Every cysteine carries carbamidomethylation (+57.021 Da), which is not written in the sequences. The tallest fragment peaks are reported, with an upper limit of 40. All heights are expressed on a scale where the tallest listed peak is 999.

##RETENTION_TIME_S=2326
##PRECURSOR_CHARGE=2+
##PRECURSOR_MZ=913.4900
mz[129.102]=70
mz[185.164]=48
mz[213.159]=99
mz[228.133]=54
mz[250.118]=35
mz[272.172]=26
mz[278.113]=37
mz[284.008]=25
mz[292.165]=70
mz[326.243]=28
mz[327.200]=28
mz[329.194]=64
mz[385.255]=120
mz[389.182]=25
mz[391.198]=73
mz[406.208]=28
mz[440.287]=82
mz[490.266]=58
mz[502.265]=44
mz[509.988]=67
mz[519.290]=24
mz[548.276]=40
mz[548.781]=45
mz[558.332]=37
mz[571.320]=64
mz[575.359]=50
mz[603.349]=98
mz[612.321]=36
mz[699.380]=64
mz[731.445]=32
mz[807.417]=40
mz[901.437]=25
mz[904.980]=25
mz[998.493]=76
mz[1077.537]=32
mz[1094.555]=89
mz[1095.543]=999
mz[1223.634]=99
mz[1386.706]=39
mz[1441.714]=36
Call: LVLNYKPPSN[Deamidated]AQDLPR
Assignment confidence: fairly high
Mods: deamidation on N10 | Precursor error: -4.4 ppm | Intensity explained: 83% | Cleavages seen: 10 of 15 | Observed mass: 1824.965 Da | Order not shown by the fragments: L1-V2, S9-N10, A11-D13, P15-R16
Peaks accounted for:
y2 272.172
y3 385.255
y6 699.380
y8 901.437
y9 998.493
y10 1095.543
y10^2+ 548.276
y11 1223.634
y11^2+ 612.321
y12 1386.706
y14^2+ 807.417
b2 213.159
b3 326.243
b4 440.287
b5 603.349
b6 731.445
y10-H2O 1077.537
a2 185.164
a5 575.359
parent-NH3^2+ 904.980
internal-LN 228.133
internal-NY-CO 250.118
internal-NY 278.113
internal-YK 292.165
internal-VLN 327.200
internal-LNY 391.198
internal-NYK 406.208
internal-VLNY 490.266
internal-LNYK 519.290
y10^2+ 13C 548.781

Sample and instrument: The sample analysed here came from Homo sapiens. The proteins underwent trypsin digestion. MS/MS fragmentation: HCD.